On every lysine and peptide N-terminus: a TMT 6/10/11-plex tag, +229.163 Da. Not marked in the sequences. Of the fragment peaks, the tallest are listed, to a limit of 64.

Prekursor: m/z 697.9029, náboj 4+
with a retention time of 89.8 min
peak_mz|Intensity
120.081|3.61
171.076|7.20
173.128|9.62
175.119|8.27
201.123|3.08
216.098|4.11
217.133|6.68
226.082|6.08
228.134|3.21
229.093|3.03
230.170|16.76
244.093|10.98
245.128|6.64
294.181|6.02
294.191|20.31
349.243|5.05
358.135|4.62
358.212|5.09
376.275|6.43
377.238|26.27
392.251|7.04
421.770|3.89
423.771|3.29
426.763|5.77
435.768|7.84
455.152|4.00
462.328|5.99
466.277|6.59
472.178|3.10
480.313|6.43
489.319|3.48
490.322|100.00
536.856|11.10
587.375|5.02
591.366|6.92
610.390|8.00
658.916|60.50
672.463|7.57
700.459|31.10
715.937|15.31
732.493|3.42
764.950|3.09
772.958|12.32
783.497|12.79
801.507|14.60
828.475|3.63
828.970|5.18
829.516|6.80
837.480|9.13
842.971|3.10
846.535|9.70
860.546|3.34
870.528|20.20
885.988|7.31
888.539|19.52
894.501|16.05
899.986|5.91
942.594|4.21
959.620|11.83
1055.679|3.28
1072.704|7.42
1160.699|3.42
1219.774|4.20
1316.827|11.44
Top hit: FLPLTSINENNPFLINSIKR [very high]
Modified residues: only the fixed ones
Formula: C123[13C]8H212N30[15N]2O34
Monoisotopic mass: 2787.6053 Da
Cleavages seen: 17 of 19
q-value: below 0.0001
Order not fixed by the main ion series: S17-K19
Fragment assignments:
| m/z | ion |
|---|---|
| 120.081 | imm. F |
| 173.128 | SI-28 internal |
| 175.119 | y1 |
| 201.123 | SI internal |
| 216.098 | NE-28 internal |
| 217.133 | PF-28 internal |
| 226.082 | NE-18 internal |
| 228.134 | IN internal |
| 229.093 | NN internal |
| 230.170 | tag ion |
| 244.093 | NE internal |
| 245.128 | PF internal |
| 349.243 | a1 |
| 358.135 | NEN internal |
| 358.212 | PFL internal |
| 377.238 | b1 |
| 423.771 | y5^2+ |
| 462.328 | a2 |
| 472.178 | NENN internal |
| 480.313 | y6^2+ |
| 490.322 | b2 |
| 536.856 | y7^2+ |
| 587.375 | b3 |
| 610.390 | y8^2+ |
| 658.916 | y9^2+ |
| 672.463 | a4 |
| 700.459 | b4 |
| 715.937 | y10^2+ |
| 732.493 | y4 |
| 772.958 | y11^2+ |
| 783.497 | b5-18 |
| 801.507 | b5 |
| 828.475 | y12-18^2+ |
| 828.970 | y12-17^2+ |
| 829.516 | y5-17 |
| 837.480 | y12^2+ |
| 846.535 | y5 |
| 860.546 | a6 |
| 870.528 | b6-18 |
| 885.988 | y13-17^2+ |
| 888.539 | b6 |
| 894.501 | y13^2+ |
| 942.594 | y6-17 |
| 959.620 | y6 |
| 1055.679 | y7-17 |
| 1072.704 | y7 |
| 1219.774 | y8 |
| 1316.827 | y9 |

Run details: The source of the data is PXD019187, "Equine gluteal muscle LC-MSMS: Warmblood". Organism of origin: Equus caballus. Recorded for this sample: strain: Warmblood; material: gluteus medius muscle; mixed groups: myofibrillar myopathy and control horses in one TMT10 set; extract: RIPA buffer protein extract, tryptic peptides. The sample was digested using trypsin. MS used: Q Exactive HF.